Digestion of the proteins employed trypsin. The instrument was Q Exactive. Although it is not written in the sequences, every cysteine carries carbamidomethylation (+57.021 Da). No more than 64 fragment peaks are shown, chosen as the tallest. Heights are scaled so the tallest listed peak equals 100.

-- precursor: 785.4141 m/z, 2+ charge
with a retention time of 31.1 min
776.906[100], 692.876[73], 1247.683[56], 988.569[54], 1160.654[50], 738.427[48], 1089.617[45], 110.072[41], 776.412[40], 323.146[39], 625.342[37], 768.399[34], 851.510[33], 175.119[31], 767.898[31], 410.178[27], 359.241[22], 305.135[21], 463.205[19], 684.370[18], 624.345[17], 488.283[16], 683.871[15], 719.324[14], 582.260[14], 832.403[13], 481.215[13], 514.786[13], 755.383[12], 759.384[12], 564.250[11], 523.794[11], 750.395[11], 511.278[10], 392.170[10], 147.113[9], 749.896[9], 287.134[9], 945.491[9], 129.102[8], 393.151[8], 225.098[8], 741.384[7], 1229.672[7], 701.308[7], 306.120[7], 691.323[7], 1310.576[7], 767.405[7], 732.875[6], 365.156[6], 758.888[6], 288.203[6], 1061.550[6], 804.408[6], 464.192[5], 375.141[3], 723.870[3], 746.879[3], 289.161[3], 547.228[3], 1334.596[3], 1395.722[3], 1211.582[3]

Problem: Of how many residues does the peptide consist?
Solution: Peptide length = 14 residues.

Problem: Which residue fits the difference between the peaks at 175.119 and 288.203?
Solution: Peak-to-peak difference 113.084; matches leucine or isoleucine (L/I), residue mass 113.084.

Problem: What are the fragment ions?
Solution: 110.072 is H immonium | 175.119 is y1 | 225.098 is int(HS) | 288.203 is y2 | 305.135 is b3-H2O | 306.120 is b3-NH3 | 323.146 is b3 | 359.241 is y3 | 392.170 is b4-H2O | 393.151 is b4-NH3 | 410.178 is b4 | 463.205 is b5-H2O | 464.192 is b5-NH3 | 481.215 is b5 | 488.283 is y4 | 564.250 is b6-H2O | 582.260 is b6 | 624.345 is y11^2 | 625.342 is y5 | 683.871 is y12-H2O^2 | 684.370 is y12-H2O^2+i | 691.323 is a7 | 692.876 is y12^2 | 701.308 is b7-H2O | 719.324 is b7 | 738.427 is y6 | 741.384 is y13-NH3^2 | 749.896 is y13^2 | 750.395 is y13^2+i | 776.412 is parent-H2O^2 | 776.906 is parent-NH3^2 | 804.408 is a8 | 832.403 is b8 | 851.510 is y7 | 945.491 is b9 | 988.569 is y8 | 1089.617 is y9 | 1160.654 is y10 | 1211.582 is b11 | 1229.672 is y11-H2O | 1247.683 is y11 | 1395.722 is b13

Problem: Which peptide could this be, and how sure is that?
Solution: ANHSATHILHEALR (near certain, 99%)